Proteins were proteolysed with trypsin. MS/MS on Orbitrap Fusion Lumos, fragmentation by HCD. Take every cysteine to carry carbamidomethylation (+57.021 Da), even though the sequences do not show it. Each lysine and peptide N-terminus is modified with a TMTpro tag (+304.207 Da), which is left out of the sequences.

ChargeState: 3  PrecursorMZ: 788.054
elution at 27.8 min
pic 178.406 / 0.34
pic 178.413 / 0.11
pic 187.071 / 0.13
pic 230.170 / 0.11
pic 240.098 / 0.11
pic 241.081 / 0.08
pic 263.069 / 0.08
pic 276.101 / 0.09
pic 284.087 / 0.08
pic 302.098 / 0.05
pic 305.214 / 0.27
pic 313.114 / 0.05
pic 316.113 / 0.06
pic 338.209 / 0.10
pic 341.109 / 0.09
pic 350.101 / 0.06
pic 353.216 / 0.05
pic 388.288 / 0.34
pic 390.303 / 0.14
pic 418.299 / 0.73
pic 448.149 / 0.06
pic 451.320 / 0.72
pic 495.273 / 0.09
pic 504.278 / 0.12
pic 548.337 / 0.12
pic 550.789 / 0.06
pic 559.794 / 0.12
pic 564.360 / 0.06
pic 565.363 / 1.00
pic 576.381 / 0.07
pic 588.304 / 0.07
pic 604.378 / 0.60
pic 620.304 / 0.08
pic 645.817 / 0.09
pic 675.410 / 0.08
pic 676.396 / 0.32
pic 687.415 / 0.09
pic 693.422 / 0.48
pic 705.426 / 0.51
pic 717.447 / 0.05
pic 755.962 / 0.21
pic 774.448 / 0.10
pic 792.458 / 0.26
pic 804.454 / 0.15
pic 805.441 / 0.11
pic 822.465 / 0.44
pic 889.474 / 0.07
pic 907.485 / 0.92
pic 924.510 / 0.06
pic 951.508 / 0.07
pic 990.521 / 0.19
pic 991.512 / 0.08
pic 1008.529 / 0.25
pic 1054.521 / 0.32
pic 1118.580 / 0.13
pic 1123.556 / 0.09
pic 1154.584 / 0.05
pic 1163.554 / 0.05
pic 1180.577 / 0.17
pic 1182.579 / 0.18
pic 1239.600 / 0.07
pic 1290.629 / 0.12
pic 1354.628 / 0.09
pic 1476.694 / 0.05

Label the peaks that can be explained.
451.320 = y1 +K, 565.363 = y2 +N, 693.422 = y3 +Q, 822.465 = y4 +E, 951.508 = y5 +E, 1008.529 = y6 +G, 1123.556 = y7 +D, 1180.577 = y8 +G, 418.299 = b1 +L, 604.378 = b2 +W, 705.426 = b3 +T, 792.458 = b4 +S, 907.485 = b5 +D, 1054.521 = b6 +M[+15.9949], 1182.579 = b7 +Q, 1239.600 = b8 +G, 1354.628 = b9 +D, 548.337 = y2-NH3, 675.410 = y3-H2O, 676.396 = y3-NH3, 804.454 = y4-H2O, 805.441 = y4-NH3, 990.521 = y6-H2O, 991.512 = y6-NH3, 1163.554 = y8-NH3, 1290.629 = y9-H2O, 645.817 = y9-H2O++, 687.415 = b3-H2O, 774.448 = b4-H2O, 889.474 = b5-H2O, 1118.580 = b7-CH4SO, 1476.694 = b11-CH4SO, 390.303 = a1, 576.381 = a2, 1154.584 = a7, 187.071 = internal-GE, 263.069 = internal-DM[+15.9949], 276.101 = internal-M[+15.9949]Q, 284.087 = internal-DGE-H2O, 302.098 = internal-DGE, 316.113 = internal-GEE, 350.101 = internal-SDM[+15.9949], 448.149 = internal-DM[+15.9949]QG, 305.214 = tag ion

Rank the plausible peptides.
LWTSDM[+15.9949]QGDGEEQNK
Chance of being right: 0.99
Alternatives: none found

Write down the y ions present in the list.
y1, y2, y3, y4, y5, y6, y7 and y8.

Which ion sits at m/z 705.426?
The m/z 705.426 peak is b3, meaning the first 3 residues (LWT), charge 1+.

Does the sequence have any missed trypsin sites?
It has none.